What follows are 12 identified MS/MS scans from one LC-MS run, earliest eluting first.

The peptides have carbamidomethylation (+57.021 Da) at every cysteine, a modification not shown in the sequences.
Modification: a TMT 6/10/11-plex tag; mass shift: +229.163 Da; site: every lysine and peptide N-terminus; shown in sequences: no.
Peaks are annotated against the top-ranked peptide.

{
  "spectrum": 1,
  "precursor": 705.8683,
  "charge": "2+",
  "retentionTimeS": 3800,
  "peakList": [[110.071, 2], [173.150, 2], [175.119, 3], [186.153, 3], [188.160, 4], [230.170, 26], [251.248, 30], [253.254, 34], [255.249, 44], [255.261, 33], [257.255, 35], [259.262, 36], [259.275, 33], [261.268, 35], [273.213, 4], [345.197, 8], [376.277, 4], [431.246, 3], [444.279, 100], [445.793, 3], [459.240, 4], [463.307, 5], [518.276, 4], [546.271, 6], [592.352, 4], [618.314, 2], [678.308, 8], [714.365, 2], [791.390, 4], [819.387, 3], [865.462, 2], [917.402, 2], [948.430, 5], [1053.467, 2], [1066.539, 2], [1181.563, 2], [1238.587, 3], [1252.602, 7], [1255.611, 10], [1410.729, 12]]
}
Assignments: intact tag = 230.170; b1 = 345.197; y1 = 376.277; a2 = 431.246; b2 = 459.240; y2 = 463.307; a3 = 518.276; b3 = 546.271; y3 = 592.352; a5 = 791.390; b5 = 819.387; y5 = 865.462; b6 = 948.430; y7 = 1066.539; precursor = 1410.729
What it could be:
- DNSCIESK	90%

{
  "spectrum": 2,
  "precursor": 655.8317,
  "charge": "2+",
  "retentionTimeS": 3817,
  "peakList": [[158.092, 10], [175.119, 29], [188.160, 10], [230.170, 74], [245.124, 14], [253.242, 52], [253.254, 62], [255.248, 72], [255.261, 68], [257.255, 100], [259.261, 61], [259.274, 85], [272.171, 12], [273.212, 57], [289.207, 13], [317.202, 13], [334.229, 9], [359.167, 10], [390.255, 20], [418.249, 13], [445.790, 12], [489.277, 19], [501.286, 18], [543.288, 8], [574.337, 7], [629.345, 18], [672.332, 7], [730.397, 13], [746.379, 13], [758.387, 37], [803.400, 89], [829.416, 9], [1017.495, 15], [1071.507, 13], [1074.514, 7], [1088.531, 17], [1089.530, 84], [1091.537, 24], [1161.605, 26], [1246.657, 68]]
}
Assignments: y1-NH3 = 158.092; y1 = 175.119; intact tag = 230.170; y2-NH3 = 245.124; a1 = 289.207; b1 = 317.202; y3-NH3 = 359.167; a2 = 390.255; b2 = 418.249; y4 = 489.277; b3-CH4SO = 501.286; b4-CH4SO = 629.345; y6 = 746.379; b5-CH4SO = 758.387; y7-CH4SO = 829.416
What it could be:
- STM[Oxidation]QELNSR	90%

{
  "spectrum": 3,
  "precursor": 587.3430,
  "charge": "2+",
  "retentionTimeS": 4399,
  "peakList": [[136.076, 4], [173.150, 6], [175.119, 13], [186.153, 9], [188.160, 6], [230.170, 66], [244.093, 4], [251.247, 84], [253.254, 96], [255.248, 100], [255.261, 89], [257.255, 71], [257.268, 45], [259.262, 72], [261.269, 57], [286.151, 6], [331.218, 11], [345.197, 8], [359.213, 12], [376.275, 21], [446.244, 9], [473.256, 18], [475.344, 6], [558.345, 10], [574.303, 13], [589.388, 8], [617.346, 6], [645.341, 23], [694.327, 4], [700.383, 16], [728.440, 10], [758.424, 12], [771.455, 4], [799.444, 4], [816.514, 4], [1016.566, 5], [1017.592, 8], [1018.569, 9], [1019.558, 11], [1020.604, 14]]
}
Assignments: y1 = 175.119; intact tag = 230.170; y2-NH3 = 286.151; b1 = 331.218; b2 = 446.244; b3 = 574.303; a4 = 617.346; b4 = 645.341; y6 = 728.440; b5 = 758.424
What it could be:
- TDQALLQR	90%

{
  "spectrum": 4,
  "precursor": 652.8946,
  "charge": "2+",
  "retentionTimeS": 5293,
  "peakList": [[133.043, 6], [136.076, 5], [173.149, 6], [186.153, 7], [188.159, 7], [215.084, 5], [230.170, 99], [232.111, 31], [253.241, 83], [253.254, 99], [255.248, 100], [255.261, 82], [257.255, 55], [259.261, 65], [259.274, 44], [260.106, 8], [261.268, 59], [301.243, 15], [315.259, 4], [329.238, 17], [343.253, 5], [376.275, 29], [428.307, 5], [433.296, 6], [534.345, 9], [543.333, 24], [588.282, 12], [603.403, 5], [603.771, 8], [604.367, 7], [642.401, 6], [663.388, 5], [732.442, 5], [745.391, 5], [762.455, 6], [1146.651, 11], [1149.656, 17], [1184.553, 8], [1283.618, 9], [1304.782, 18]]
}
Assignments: intact tag = 230.170; a1 = 301.243; b1 = 329.238; y1 = 376.275; b2 = 428.307; y3 = 534.345; b3 = 543.333; b4 = 642.401; y4 = 663.388; y5 = 762.455; precursor = 1304.782
What it could be:
- VVDVEGTK	90%

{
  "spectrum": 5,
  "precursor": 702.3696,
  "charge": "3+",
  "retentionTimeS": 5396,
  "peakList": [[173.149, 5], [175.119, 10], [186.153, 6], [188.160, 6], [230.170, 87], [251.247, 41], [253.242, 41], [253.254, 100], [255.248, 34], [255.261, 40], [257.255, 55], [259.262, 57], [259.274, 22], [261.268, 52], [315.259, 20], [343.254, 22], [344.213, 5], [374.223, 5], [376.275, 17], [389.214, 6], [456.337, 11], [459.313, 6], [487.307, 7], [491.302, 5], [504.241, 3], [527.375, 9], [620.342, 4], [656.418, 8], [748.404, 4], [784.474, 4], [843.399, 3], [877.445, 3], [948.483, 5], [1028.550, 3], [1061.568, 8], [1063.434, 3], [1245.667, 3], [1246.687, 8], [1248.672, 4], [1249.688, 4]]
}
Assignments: y1 = 175.119; intact tag = 230.170; b2 = 374.223; y3 = 389.214; a3 = 459.313; b3 = 487.307; y4 = 504.241; y9 = 1063.434
What it could be:
- SGLPTKPMTDDDVDR	90%
Another precursor seems to contribute: ILAEQEDK [z=2] - y1 = 376.275; b2 = 456.337; y2 = 491.302; b3 = 527.375; y3 = 620.342; b4 = 656.418; y4 = 748.404; b5 = 784.474; y5 = 877.445; y6 = 948.483; b7 = 1028.550; y7 = 1061.568

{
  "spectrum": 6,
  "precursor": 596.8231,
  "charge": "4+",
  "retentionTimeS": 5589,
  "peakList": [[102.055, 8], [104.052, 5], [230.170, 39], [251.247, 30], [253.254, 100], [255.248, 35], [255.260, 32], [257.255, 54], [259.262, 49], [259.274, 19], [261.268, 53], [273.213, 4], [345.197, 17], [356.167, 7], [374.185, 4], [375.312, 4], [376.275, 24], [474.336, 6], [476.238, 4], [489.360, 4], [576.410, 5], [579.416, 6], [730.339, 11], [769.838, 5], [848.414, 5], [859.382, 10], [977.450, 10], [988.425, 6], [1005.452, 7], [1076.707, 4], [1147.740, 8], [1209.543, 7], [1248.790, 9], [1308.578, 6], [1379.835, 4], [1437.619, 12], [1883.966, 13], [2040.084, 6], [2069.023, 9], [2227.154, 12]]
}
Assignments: immonium E = 102.055; immonium M = 104.052; intact tag = 230.170; b1 = 345.197; b4++ = 374.185; y1 = 376.275; y4++ = 474.336; b2 = 476.238; b4-NH3 = 730.339; b11++ = 769.838; b5-NH3 = 859.382; a6 = 977.450; b6-NH3 = 988.425; b6 = 1005.452; y5 = 1076.707; y6 = 1147.740; y7 = 1248.790; b9 = 1308.578; y8 = 1379.835; b10 = 1437.619; y13 = 2040.084
What it could be:
- DMRDEEMTAETIKK	98%

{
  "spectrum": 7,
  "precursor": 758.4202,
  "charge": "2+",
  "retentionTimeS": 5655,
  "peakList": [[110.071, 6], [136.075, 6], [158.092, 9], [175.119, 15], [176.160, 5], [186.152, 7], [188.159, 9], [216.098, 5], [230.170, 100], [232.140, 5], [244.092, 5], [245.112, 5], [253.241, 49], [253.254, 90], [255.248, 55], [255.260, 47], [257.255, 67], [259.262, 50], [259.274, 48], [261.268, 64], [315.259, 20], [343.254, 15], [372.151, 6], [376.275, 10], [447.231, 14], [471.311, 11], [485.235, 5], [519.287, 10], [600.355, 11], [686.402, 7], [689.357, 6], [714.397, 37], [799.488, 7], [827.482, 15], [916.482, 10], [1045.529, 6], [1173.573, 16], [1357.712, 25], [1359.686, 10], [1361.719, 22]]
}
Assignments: y1-NH3 = 158.092; y1 = 175.119; intact tag = 230.170; y2 = 232.140; a1 = 315.259; b1 = 343.254; internal QEN = 372.151; y4 = 447.231; b2 = 471.311; internal QENI = 485.235; b3 = 600.355; a4 = 686.402; y6 = 689.357; b4 = 714.397; a5 = 799.488; b5 = 827.482; y8 = 916.482; y9 = 1045.529; y10 = 1173.573
What it could be:
- IQENIIESQGR	99%

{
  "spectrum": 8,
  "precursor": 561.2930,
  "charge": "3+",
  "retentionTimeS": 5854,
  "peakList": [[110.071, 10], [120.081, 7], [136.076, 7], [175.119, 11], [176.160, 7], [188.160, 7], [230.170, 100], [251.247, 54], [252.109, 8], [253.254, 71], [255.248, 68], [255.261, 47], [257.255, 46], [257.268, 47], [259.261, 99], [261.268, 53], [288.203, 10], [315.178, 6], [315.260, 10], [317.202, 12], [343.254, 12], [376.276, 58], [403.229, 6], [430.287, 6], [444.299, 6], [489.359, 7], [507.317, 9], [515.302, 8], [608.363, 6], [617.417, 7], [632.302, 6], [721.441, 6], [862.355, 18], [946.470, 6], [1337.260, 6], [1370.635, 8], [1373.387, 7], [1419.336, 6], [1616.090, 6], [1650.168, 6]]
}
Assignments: intact tag = 230.170; y1 = 376.276; y2 = 507.317; y3 = 608.363; b4 = 632.302; y4 = 721.441; b6 = 862.355
What it could be:
- CAGNDDVITMK	90%

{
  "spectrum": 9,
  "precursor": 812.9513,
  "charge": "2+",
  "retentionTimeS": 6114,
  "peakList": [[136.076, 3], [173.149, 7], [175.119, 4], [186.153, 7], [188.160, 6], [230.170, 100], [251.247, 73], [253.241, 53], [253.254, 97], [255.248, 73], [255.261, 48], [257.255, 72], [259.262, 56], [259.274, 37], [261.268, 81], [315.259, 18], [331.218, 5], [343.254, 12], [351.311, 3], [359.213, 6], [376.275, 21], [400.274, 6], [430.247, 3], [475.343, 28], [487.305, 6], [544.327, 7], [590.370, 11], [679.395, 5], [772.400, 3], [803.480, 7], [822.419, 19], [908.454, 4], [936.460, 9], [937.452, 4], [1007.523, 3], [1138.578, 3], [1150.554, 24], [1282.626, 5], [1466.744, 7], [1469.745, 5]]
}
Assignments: immonium Y = 136.076; intact tag = 230.170; a1 = 315.259; b1 = 343.254; y1 = 376.275; b2 = 400.274; y2 = 475.343; b3 = 487.305; b4 = 544.327; y3 = 590.370; y5 = 803.480; b6 = 822.419; b7 = 936.460; b9 = 1150.554
What it could be:
- IGSGYDNVDVK	99%

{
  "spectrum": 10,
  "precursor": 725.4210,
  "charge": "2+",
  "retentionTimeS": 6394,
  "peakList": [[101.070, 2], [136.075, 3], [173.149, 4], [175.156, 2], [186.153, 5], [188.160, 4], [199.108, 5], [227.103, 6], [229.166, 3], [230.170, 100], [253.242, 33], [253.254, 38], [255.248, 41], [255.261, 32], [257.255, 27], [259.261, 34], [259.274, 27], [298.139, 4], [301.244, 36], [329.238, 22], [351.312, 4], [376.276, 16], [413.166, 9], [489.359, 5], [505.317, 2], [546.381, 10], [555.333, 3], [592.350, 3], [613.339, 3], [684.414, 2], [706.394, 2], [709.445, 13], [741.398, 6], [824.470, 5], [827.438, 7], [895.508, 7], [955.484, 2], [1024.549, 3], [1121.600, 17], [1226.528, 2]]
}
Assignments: immonium Y = 136.075; intact tag = 230.170; internal PEA = 298.139; a1 = 301.244; b1 = 329.238; y1 = 376.276; internal PEAD = 413.166; y2 = 489.359; y3 = 546.381; b3 = 555.333; y4 = 709.445; b5 = 741.398; y5 = 824.470; y6 = 895.508; y7 = 1024.549; y8 = 1121.600
What it could be:
- VPEADYGLK	99%

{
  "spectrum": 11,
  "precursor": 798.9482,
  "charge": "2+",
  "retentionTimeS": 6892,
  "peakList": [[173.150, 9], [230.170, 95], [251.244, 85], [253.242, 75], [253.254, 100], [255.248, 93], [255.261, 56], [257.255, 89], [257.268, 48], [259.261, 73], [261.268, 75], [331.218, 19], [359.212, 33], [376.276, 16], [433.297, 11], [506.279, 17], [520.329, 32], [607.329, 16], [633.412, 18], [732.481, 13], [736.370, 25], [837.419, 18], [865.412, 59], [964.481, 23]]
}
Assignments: intact tag = 230.170; a1 = 331.218; b1 = 359.212; y1 = 376.276; y2 = 433.297; b2 = 506.279; y3 = 520.329; b3 = 607.329; y4 = 633.412; y5 = 732.481; b4 = 736.370; a5 = 837.419; b5 = 865.412; b6 = 964.481
What it could be:
- EFTEEVISGK	99%

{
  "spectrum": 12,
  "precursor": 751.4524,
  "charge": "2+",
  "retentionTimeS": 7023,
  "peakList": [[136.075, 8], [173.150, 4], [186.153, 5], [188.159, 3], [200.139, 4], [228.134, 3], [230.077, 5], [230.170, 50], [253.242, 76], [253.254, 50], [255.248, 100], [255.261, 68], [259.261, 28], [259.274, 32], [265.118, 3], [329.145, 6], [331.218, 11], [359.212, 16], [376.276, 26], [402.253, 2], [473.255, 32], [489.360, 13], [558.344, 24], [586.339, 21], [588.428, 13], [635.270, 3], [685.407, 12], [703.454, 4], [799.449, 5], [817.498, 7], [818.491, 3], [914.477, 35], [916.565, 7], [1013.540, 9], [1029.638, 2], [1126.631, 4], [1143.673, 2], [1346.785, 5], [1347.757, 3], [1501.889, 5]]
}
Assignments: intact tag = 230.170; internal VND = 329.145; a1 = 331.218; b1 = 359.212; y1 = 376.276; b2 = 473.255; y2 = 489.360; a3 = 558.344; b3 = 586.339; y3 = 588.428; b4 = 685.407; y4 = 703.454; b5 = 799.449; y5 = 817.498; b6 = 914.477; y6 = 916.565; b7 = 1013.540; b8 = 1126.631; precursor = 1501.889
What it could be:
- ENIVNDVIK	99%

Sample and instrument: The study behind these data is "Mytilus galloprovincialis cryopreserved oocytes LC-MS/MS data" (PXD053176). Sampled organism(s): Mytilus galloprovincialis. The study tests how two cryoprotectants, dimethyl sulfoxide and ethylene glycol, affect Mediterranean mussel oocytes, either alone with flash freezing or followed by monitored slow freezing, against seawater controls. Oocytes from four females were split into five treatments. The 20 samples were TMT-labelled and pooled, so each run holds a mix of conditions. Sample details: material: oocytes; multiplexed conditions: seawater control, DMSO 1.5 M, ethylene glycol 1.5 M, each cryoprotectant with flash freezing or monitored slow freezing; fraction: 3. The digestion used trypsin. Which instrument? LTQ Orbitrap Elite.